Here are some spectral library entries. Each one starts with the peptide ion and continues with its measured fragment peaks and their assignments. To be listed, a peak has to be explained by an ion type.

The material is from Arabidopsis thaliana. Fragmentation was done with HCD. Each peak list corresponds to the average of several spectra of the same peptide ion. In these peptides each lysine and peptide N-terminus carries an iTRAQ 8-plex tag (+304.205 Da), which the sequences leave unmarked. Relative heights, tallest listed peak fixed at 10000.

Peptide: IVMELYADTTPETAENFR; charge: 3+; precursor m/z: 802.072
102.055: 1168 [imm. E]
136.075: 10000 [imm. Y]
175.118: 2159 [y1]
199.107: 2052 [int. TP]
227.102: 2083 [int. PE]
261.090: 1038 [int. ME]
305.209: 1212 [intact tag]
328.149: 1304 [int. TPE]
390.297: 1132 [a1]
418.293: 7471 [b1]
436.229: 1304 [y3]
517.361: 5483 [b2]
636.308: 1011 [y5]
648.402: 3059 [b3]
737.356: 2507 [y6]
777.444: 7632 [b4]
866.398: 1539 [y7]
890.529: 2935 [b5]
963.455: 4229 [y8]
ID confidence: 99%

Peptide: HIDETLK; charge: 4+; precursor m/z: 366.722
110.071: 10000 [imm. H]
221.637: 6880 [b1(2+)]
229.119: 832 [int. ID]
245.075: 814 [int. DE]
278.182: 1044 [b2(2+)]
305.209: 1198 [intact tag]
335.693: 9526 [b3(2+)]
400.216: 1780 [b4(2+)]
414.273: 2439 [a1]
442.268: 9795 [b1]
451.314: 4246 [y1]
670.379: 955 [b3]
ID confidence: 99%